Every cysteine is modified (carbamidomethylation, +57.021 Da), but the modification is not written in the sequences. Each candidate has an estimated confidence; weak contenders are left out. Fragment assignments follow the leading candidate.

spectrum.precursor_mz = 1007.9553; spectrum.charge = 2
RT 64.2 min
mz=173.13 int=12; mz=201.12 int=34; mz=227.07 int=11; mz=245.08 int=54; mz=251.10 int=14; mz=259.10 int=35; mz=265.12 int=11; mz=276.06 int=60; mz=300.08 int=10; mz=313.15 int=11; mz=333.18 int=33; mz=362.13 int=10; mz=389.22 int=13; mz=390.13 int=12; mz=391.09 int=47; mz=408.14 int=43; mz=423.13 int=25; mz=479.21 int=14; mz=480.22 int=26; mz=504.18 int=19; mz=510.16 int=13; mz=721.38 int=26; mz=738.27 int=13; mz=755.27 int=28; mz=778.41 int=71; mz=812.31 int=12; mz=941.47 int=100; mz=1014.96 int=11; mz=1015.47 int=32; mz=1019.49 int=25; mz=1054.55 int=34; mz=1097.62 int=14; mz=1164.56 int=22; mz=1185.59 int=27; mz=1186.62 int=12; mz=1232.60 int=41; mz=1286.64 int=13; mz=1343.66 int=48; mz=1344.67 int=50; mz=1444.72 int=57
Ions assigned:
227.07	b2-H2O
245.08	b2
265.12	int. YT
333.18	y3
389.22	int. PYK
390.13	b3-H2O
408.14	b3
721.38	y6
778.41	y7
812.31	b7-H2O
941.47	y8
1054.55	y9
1185.59	y10
1286.64	y11
1343.66	y12
1344.67	y12 isotope
1444.72	y13
Assignment: EDYYTGTMIYGPYKGEK
Certainty: near certain, 99%
Modifications: none
Formula: C92H131N19O30S
Measured neutral mass: 2013.896 Da

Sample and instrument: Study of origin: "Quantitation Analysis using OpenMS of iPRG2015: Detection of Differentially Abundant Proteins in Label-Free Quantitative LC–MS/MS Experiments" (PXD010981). Organism: Saccharomyces cerevisiae. The sample: strain: S288c (ATCC 204508); material: tryptic digest of whole cells with spiked-in protein digests; spike-in mixture: sample 1. Proteins were subjected to digestion with trypsin. Acquisition: HCD on Q Exactive.